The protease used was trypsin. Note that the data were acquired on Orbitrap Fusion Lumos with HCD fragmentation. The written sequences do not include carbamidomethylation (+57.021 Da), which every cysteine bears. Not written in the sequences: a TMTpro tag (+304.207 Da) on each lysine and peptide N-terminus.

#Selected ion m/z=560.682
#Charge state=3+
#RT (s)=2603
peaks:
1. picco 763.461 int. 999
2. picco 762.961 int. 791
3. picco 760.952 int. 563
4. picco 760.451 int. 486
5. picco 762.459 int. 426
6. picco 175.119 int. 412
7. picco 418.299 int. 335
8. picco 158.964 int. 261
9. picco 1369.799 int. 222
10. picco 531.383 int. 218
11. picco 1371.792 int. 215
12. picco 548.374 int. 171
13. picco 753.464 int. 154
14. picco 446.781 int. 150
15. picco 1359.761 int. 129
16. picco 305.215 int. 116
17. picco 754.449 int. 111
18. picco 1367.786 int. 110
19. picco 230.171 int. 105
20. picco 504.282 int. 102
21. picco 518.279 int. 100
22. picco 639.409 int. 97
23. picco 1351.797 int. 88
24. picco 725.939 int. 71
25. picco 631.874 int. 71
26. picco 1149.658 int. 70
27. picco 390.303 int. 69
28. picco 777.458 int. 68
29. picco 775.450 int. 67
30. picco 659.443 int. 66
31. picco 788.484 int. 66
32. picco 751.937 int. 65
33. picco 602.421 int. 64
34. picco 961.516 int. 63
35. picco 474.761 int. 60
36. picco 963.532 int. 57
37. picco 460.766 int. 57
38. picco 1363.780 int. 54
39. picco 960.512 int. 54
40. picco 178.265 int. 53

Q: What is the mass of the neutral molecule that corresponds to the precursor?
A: It comes to 1679.024 Da, via (m/z − 1.00728) × 3.

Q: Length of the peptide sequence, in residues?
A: 9 residues.

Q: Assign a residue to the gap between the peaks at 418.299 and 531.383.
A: The interval measures 113.084 and matches leucine or isoleucine (L/I), residue mass 113.084.

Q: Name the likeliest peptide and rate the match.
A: LIQEGKLDR - 99%

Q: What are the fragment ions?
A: 175.119 y1, 446.781 y5^2, 1149.658 y7, 631.874 y8^2, 418.299 b1, 531.383 b2, 659.443 b3, 788.484 b4, 639.409 b6^2, 753.464 b8^2, 390.303 a1, 305.215 tag ion

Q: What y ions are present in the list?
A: y1, y5, y7 and y8.